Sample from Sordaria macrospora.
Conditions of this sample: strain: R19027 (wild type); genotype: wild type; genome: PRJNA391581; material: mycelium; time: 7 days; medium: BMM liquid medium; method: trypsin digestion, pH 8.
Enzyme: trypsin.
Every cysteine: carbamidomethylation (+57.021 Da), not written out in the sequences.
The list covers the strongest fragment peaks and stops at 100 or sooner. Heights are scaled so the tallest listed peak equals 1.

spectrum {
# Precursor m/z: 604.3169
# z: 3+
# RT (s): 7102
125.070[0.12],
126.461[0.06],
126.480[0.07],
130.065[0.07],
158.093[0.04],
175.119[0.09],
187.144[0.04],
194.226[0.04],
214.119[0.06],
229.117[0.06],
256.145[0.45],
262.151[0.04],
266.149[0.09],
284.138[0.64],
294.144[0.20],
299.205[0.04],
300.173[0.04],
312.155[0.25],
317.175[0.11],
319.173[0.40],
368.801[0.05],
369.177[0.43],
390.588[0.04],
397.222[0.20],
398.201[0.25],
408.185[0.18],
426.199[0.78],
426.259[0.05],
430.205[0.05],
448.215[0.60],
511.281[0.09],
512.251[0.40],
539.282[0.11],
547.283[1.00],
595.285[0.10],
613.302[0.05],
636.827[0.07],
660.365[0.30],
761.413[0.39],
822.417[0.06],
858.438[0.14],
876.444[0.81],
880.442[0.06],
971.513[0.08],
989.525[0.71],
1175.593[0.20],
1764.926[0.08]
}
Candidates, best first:
1. (pyro)-QTVGGLPWLDTLVEGSR (0.99)
PTMs: cyclisation to pyroglutamate on the N-terminus
Formula: C81H127N21O26
Bonds covered: 14 of 16
Protein: CENP-V/GFA domain-containing protein (SMACR_02294, A0A8S8ZJ60)
Organism: Sordaria macrospora
Neutral mass: 1809.929 Da
Fragment matches: 547.283: y(5), 876.444: y(8), 426.199: b(5), 989.525: y(9), 284.138: int. PW, 448.215: y(4), 256.145: int. PW-CO, 369.177: b(4), 512.251: int. PWLD, 319.173: y(3), 761.413: y(7), 660.365: y(6), 398.201: a(5), 312.155: b(3), 1175.593: y(10), 397.222: int. LPW, 294.144: b(3)-H2O, 408.185: b(5)-H2O, 858.438: y(8)-H2O, 539.282: b(6), 175.119: y(1), 971.513: y(9)-H2O, 636.827: y(11)++, 822.417: b(8), 229.117: int. LD, 214.119: int. VGG, 613.302: int. PWLDT, 430.205: y(4)-H2O, 262.151: y(2), 300.173: int. WL, 158.093: y(1)-NH3